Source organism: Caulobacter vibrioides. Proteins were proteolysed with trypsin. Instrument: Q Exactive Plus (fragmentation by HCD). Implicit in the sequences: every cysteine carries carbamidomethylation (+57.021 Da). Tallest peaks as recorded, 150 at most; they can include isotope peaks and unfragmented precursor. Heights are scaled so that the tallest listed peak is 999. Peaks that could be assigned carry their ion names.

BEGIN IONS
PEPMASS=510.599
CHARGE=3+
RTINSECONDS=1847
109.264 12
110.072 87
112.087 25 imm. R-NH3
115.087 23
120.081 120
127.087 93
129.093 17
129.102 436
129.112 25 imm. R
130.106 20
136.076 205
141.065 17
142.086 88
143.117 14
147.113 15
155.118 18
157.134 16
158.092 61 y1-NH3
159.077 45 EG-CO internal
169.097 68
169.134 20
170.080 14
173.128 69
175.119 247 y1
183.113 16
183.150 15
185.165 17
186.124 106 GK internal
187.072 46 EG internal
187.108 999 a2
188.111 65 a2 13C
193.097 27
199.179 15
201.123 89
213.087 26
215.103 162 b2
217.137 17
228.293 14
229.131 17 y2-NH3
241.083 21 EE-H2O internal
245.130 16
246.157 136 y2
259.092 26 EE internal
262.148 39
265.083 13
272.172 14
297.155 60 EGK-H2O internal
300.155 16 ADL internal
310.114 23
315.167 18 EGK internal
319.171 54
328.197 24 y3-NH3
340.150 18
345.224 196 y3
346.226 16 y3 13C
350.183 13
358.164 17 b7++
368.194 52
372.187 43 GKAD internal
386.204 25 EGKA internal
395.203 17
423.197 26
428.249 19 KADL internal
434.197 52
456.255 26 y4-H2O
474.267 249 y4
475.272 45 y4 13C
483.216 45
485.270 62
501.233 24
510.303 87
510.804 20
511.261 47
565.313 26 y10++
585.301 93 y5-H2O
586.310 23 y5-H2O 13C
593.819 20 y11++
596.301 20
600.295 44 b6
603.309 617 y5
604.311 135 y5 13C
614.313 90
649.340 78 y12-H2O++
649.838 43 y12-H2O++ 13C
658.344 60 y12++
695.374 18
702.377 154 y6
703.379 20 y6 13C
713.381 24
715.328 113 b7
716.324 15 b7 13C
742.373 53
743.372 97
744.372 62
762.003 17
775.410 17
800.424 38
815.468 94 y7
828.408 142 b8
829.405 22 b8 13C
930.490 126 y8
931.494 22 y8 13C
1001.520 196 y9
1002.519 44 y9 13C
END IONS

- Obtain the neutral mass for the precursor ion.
  With 1.00728 as the proton mass, (m/z − 1.00728) × 3 = 1528.775 Da.

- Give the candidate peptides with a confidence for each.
  DVEGKADLVEEVAR
Chance of being right: 99%
Another precursor seems to contribute: GDHLILDADSHASIYDGSR, 4+, precursor 511.24. Ions: y2 262.148, b3 310.114, y3 319.171, b4 423.197, y4 434.197